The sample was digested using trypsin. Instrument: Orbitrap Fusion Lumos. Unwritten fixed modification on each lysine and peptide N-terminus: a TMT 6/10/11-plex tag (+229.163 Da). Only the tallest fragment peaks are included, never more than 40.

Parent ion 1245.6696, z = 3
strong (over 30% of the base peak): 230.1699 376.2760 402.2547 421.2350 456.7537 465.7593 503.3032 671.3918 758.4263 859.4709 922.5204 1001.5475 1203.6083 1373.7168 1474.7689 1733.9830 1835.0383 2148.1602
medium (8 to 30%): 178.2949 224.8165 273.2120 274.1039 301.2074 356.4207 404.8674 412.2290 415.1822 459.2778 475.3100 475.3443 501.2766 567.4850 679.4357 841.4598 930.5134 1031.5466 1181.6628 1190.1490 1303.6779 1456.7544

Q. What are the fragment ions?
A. 230.1699 -> whole tag, 273.2120 -> a1, 274.1039 -> internal-ASD, 301.2074 -> b1, 376.2760 -> y1, 402.2547 -> b2, 415.1822 -> internal-PTDT, 475.3100 -> a3, 475.3443 -> y2, 503.3032 -> b3, 671.3918 -> b5, 679.4357 -> y4, 758.4263 -> b6, 841.4598 -> b7-H2O, 859.4709 -> b7, 922.5204 -> y6, 930.5134 -> b8, 1001.5475 -> b9, 1203.6083 -> b11, 1373.7168 -> b13, 1456.7544 -> b14-H2O, 1474.7689 -> b14, 1733.9830 -> y11, 1835.0383 -> y12, 2148.1602 -> y15

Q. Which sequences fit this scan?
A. ATTPASTAASDVATIPTDTPLKEDNEGFVK (99%)

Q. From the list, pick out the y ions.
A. y1, y2, y4, y6, y11, y12 and y15.

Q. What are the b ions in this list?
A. b1, b2, b3, b5, b6, b7, b8, b9, b11, b13 and b14.

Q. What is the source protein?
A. C-Jun-amino-terminal kinase-interacting protein 4 (SPAG9, A0A8I3NZN0), residues 274 to 303 (not unique: other genes encoding it, 4).